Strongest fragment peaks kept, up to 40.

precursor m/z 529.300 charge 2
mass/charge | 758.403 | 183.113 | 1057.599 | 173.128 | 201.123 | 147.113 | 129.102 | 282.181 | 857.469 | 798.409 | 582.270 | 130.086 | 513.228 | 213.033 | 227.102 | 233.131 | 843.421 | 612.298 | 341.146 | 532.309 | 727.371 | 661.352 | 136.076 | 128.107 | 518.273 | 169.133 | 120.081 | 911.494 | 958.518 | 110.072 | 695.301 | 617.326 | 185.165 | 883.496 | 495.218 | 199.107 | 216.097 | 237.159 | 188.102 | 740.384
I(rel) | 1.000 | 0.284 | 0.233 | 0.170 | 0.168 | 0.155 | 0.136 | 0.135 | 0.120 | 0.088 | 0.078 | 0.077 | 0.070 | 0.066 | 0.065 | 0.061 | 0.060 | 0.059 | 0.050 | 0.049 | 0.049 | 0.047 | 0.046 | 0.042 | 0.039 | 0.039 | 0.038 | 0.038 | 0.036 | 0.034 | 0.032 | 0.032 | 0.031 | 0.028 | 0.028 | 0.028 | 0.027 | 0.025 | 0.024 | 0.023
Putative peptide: VTVPENTAVK, 0.99
Mods: none | Bond coverage: 6 of 9 | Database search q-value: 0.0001 | From protein: Uncharacterized protein LOC790938 (zgc:158423, A1A5Y9) | Stretches of unproven order: N6-V9
Assigned peaks:
147.113  y1
532.309  y5
661.352  y6
758.403  y7
857.469  y8
958.518  y9
201.123  b2
129.102  y1-18
130.086  y1-17
183.113  b2-18
282.181  b3-18
173.128  a2
188.102  internal-NT-28
199.107  internal-PE-28
216.097  internal-NT
227.102  internal-PE
341.146  internal-PEN
513.228  internal-PENTA
612.298  internal-PENTAV

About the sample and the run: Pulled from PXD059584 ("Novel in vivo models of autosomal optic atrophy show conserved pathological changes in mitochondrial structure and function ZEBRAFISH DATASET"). The sample analysed here came from Danio rerio. Sample conditions: material: larval heads. The protease used was trypsin. MS/MS acquired on Q Exactive. Charge deconvolution was applied to those fragments whose charge was readable.